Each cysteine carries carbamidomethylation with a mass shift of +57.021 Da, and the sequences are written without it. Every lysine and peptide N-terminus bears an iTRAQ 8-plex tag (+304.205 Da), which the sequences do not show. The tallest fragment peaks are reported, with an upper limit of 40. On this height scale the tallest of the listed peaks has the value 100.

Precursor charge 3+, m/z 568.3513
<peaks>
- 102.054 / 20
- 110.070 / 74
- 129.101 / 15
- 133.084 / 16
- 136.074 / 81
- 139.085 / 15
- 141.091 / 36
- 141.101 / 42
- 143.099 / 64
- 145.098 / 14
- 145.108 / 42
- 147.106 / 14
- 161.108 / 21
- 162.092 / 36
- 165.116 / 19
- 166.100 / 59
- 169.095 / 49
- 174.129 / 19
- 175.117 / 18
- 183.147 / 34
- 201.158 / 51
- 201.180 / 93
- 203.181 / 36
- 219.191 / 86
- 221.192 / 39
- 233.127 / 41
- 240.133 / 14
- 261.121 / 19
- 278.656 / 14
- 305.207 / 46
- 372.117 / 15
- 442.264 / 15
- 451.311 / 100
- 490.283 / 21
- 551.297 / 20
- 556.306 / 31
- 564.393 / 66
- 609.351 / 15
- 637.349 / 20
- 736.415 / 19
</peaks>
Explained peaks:
451.31,y1
564.39,y2
442.26,b1
556.31,b2
278.66,b2++
110.07,imm H
136.07,imm Y
305.21,cleaved tag
Best match: HNPLPYLLK
Reliability: very likely, 90%
Elemental formula: C67[13C]14H131N19[15N]2O18 | Calculated monoisotopic mass: 1702.0391 Da | Backbone bonds with an ion: 4 of 8 | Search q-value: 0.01 | Protein: Cytosol aminopeptidase (S-Lap5, Q8T4F1) | Position in protein: 517-525 | Taxon: Drosophila melanogaster | Order not fixed by the main ion series: P3-L7

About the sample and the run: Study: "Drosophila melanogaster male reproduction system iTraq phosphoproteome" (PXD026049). The sample originates from Drosophila melanogaster. Male reproductive systems (testis, accessory gland, ejaculatory duct and bulb) dissected; proteins extracted, digested, iTRAQ-labelled, phosphopeptides enriched with TiO2; LC-MS/MS on Q Exactive HF. Recorded for this sample: material: male reproductive system (testis, accessory gland, ejaculatory duct, ejaculatory bulb); extract: TiO2 phosphopeptide enrichment; mixed conditions: Wolbachia wMel-infected and uninfected males, 3 replicates each. Enzyme used for proteolysis: trypsin. Which instrument and fragmentation? Q Exactive HF and HCD.